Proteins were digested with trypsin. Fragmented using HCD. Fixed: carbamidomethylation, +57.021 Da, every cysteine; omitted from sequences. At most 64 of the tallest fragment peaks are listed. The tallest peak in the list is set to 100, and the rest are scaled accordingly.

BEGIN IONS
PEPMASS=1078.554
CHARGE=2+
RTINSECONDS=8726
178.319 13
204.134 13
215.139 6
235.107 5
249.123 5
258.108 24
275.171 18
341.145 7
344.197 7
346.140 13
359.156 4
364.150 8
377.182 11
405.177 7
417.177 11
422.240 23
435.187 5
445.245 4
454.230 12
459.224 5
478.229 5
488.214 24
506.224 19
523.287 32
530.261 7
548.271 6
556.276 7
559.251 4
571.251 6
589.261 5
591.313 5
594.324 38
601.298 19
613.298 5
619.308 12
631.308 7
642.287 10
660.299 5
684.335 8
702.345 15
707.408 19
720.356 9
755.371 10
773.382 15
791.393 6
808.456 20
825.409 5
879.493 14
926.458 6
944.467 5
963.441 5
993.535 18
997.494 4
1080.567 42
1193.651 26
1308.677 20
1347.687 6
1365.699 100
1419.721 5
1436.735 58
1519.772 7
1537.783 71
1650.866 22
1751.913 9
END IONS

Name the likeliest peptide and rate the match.
#1 AADFTLTAGDLSNATLATFAGK, fairly confident, 90%

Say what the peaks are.
1365.70 = y14, 1537.78 = y16, 1436.74 = y15, 1080.57 = y11, 594.32 = y6, 523.29 = y5, 1193.65 = y12, 258.11 = b3, 488.21 = b5-H2O, 422.24 = y4, 1650.87 = y17, 1308.68 = y13, 808.46 = y8, 506.22 = b5, 601.30 = b6-H2O, 707.41 = y7, 275.17 = y3, 993.54 = y10, 702.35 = b7-H2O, 773.38 = b8-H2O, 879.49 = y9, 204.13 = y2, 346.14 = int. DFT-H2O, 619.31 = b6, 377.18 = a4, 720.36 = b7, 1751.91 = y18, 364.15 = int. DFT, 405.18 = b4, 1519.77 = y16-H2O, 791.39 = b8, 1347.69 = y14-H2O, 215.14 = int. TL, 1419.72 = y15-NH3, 963.44 = b10, 249.12 = int. FT, 435.19 = int. ADFT, 591.31 = a6, 478.23 = a5